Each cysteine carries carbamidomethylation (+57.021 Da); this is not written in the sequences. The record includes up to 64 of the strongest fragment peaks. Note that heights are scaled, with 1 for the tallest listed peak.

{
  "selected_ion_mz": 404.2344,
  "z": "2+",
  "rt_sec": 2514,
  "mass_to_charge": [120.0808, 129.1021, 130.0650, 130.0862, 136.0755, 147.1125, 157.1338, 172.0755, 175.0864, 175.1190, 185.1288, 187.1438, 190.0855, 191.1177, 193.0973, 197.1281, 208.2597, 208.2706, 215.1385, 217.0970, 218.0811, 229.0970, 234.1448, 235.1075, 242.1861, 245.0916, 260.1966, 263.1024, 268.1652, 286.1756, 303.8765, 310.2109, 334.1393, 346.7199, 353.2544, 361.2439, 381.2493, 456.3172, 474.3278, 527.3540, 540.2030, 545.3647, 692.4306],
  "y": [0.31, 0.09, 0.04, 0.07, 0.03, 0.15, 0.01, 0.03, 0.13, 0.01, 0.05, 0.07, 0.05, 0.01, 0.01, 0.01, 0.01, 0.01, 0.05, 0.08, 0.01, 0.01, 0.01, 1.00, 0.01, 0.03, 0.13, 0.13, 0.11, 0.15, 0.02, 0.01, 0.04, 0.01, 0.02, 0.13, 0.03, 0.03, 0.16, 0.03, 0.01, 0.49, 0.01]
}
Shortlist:
1. DFALTIK	very strong
Modifications: none | Molecular formula: C38H62N8O11 | Protein match: Probable ATP-dependent RNA helicase DDX60 (DDX60, Q8IY21) | Protein positions: 1671-1677 | Protein's organism: Homo sapiens
Fragment assignments:
  147.1125 y1 +K
  260.1966 y2 +I
  361.2439 y3 +T
  474.3278 y4 +L
  545.3647 y5 +A
  692.4306 y6 +F
  346.7199 y6^2+
  263.1024 b2 +DF
  334.1393 b3 +A
  129.1021 y1-H2O
  130.0862 y1-NH3
  242.1861 y2-H2O
  456.3172 y4-H2O
  527.3540 y5-H2O
  245.0916 b2-H2O
  235.1075 a2
  157.1338 internal AL-CO
  185.1288 internal AL
  187.1438 internal LT-CO
  197.1281 internal LT-H2O
  215.1385 internal LT
  268.1652 internal ALT-H2O
  286.1756 internal ALT
  120.0808 immonium F

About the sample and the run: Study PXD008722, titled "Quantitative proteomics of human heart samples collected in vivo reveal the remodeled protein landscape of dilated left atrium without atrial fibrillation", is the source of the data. Sample source (organism): Homo sapiens. Experimental condition: material: right atrium biopsy; clinical group: mitral valve regurgitation; fraction: 1. Enzymatic digestion was performed using trypsin. Instrument = Q Exactive; fragmentation = HCD.